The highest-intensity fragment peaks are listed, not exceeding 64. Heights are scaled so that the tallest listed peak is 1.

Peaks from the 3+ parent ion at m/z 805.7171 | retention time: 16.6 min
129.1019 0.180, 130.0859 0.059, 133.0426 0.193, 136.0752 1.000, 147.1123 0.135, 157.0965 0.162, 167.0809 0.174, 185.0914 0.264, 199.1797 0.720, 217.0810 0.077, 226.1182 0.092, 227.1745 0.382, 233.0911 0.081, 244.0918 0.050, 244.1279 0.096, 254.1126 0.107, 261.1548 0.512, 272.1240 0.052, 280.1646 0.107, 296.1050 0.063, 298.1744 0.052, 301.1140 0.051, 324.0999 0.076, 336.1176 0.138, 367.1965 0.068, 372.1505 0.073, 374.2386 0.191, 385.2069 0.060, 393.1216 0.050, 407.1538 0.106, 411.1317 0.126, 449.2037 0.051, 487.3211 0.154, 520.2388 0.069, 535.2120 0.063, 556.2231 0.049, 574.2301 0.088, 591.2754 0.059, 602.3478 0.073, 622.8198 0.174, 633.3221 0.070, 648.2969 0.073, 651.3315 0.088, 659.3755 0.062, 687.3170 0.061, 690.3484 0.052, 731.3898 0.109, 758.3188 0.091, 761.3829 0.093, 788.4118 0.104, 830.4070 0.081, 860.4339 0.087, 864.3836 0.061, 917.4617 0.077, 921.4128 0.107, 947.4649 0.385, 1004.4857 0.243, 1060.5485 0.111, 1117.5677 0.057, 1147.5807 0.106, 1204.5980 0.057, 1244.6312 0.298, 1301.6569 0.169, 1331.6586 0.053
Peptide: IIYD[Carbamidomethyl]AGAC[Carbamidomethyl]YSPSISEEDLINK, probability 70%
Observed mass: 2414.129 Da
Annotation: {"y1-H2O": 129.1019, "y1-NH3": 130.0859, "imm. C(cam)": 133.0426, "imm. Y": 136.0752, "y1": 147.1123, "internal SP-CO": 157.0965, "internal SP-H2O": 167.0809, "internal SP": 185.0914, "a2": 199.1797, "internal SE": 217.0810, "b2": 227.1745, "internal D[Carbamidomethyl]A": 244.0918, "y2-NH3": 244.1279, "internal SPS-H2O": 254.1126, "y2": 261.1548, "internal SPS": 272.1240, "internal PSI-H2O": 280.1646, "internal C[Carbamidomethyl]Y-CO": 296.1050, "internal PSI": 298.1744, "internal D[Carbamidomethyl]AG": 301.1140, "internal C[Carbamidomethyl]Y": 324.0999, "internal YD[Carbamidomethyl]": 336.1176, "internal D[Carbamidomethyl]AGA": 372.1505, "y3": 374.2386, "internal SPSI": 385.2069, "internal C[Carbamidomethyl]YS-H2O": 393.1216, "internal YD[Carbamidomethyl]A": 407.1538, "internal C[Carbamidomethyl]YS": 411.1317, "internal IYD[Carbamidomethyl]": 449.2037, "y4": 487.3211, "internal IYD[Carbamidomethyl]A": 520.2388, "y5": 602.3478, "y11^2": 622.8198, "b5": 633.3221, "b6": 690.3484, "y6": 731.3898, "b7": 761.3829, "y7": 860.4339, "b8": 921.4128, "y8": 947.4649, "y9": 1060.5485, "y10": 1147.5807, "y11": 1244.6312, "y12": 1331.6586}

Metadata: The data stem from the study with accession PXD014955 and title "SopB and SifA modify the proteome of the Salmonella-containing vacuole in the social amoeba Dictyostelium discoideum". The study covers Dictyostelium discoideum and Salmonella enterica subsp. enterica serovar Typhimurium str. 14028S. The sample: fraction: gel slice 7. The peptides result from digestion with trypsin. Instrument used: Q Exactive. Fragmentation used: HCD.